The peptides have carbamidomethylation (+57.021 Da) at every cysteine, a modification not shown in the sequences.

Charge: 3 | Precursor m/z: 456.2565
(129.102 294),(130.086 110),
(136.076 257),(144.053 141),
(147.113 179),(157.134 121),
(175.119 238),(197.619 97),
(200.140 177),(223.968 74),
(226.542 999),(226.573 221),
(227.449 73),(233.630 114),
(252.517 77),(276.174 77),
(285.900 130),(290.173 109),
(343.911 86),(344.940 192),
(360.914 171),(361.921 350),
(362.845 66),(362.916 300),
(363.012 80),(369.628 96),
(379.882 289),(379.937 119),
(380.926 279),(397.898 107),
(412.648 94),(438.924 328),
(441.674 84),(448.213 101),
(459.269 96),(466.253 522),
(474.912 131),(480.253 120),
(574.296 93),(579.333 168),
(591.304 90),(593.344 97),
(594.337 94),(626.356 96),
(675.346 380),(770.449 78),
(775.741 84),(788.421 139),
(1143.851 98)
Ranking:
#1 TRAHLLTDNLGR | 99%
PTMs: none; Formula: C57H99N21O18; Explained intensity: 22%; Bond coverage: 6 of 11; Measured neutral mass: 1365.748 Da; Stretches of unproven order: T1-H4, N9-G11
Fragment annotation:
- 175.119: y1
- 233.630: b4++
- 290.173: b5++
- 459.269: y4
- 466.253: b4
- 574.296: y5
- 579.333: b5
- 675.346: y6
- 788.421: y7

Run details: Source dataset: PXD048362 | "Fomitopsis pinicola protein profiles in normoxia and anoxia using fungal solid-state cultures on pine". The specimen is from Fomitopsis pinicola. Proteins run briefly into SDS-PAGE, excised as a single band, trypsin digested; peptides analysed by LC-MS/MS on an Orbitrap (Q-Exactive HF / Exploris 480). Peptides were generated by digestion with trypsin. Note that the instrument was Orbitrap Exploris 480.